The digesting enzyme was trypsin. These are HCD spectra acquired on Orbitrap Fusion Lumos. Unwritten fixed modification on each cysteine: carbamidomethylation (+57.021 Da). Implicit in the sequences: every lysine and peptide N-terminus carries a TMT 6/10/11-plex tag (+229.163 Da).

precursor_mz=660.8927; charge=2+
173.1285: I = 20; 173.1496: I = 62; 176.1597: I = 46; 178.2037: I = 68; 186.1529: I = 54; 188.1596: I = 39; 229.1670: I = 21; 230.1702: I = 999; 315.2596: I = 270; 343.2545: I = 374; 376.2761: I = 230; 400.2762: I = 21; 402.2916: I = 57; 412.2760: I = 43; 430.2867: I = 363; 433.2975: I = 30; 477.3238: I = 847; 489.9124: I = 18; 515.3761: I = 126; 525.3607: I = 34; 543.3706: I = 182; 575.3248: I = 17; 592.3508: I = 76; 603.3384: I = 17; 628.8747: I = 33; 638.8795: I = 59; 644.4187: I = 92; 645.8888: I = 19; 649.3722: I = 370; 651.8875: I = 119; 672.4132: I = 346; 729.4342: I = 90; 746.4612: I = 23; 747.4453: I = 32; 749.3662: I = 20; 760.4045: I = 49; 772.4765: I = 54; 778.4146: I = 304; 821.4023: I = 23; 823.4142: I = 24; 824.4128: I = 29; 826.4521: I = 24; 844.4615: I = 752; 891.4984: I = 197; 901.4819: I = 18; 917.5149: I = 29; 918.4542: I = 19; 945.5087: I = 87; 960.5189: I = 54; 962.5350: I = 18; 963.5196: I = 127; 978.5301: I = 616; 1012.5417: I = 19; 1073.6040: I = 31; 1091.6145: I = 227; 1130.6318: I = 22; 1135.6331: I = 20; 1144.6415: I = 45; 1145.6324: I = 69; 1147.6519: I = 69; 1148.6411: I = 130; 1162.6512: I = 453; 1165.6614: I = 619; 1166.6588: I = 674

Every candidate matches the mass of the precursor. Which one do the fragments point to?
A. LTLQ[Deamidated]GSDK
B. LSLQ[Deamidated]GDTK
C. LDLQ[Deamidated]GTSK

It is B, LSLQ[Deamidated]GDTK. Ion matches (b and y): 4 for A, 14 for B and 4 for C.

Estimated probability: 99%
Fragment assignments:
230.17 cleaved tag
477.32 y2
844.46 b6
978.53 y7
343.25 b1
649.37 y4
430.29 b2
672.41 b4
778.41 y5
315.26 a1
376.28 y1
891.50 y6
543.37 b3
515.38 a3
651.89 p-H2O++
644.42 a4
729.43 b5
945.51 b7
592.35 y3
402.29 a2
960.52 y7-H2O
760.40 y5-H2O
412.28 b2-H2O
525.36 b3-H2O
917.51 a7
826.45 b6-H2O
575.32 y3-NH3